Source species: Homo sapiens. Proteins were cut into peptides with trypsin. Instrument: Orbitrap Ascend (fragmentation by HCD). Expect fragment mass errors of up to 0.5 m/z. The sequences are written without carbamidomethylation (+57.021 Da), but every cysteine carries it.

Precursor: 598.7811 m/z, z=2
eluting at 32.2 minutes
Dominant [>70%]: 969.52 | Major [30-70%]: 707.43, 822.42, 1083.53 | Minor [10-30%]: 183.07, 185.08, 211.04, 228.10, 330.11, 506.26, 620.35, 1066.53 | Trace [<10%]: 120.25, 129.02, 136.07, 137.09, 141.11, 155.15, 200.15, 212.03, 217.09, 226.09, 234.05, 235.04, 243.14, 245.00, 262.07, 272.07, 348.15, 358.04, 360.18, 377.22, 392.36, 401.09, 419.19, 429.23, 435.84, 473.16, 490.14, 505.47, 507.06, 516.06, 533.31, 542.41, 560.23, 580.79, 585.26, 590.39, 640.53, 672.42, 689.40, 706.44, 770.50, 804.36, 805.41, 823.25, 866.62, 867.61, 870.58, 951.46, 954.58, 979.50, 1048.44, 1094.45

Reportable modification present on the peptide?
Yes, namely a heavy SILAC label on R10.

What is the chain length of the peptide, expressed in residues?
Peptide length = 10 residues.

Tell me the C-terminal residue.
R (arginine).

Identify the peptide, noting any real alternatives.
INFDSNSAYR(+10)
Estimated confidence: 99%

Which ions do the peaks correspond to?
120.25 imm(F); 136.07 imm(Y); 185.08 y(1); 200.15 a(2); 211.04 b(2)-17; 228.10 b(2); 330.11 y(2)-18; 348.15 y(2); 419.19 y(3); 473.16 b(4)-17; 490.14 b(4); 506.26 y(4); 507.06 y(4) iso1; 560.23 b(5)-17; 620.35 y(5); 689.40 y(6)-18; 707.43 y(6); 804.36 y(7)-18; 822.42 y(7); 823.25 y(7) iso1; 951.46 y(8)-18; 969.52 y(8); 1066.53 y(9)-17; 1083.53 y(9)

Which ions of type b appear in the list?
b2 and b4.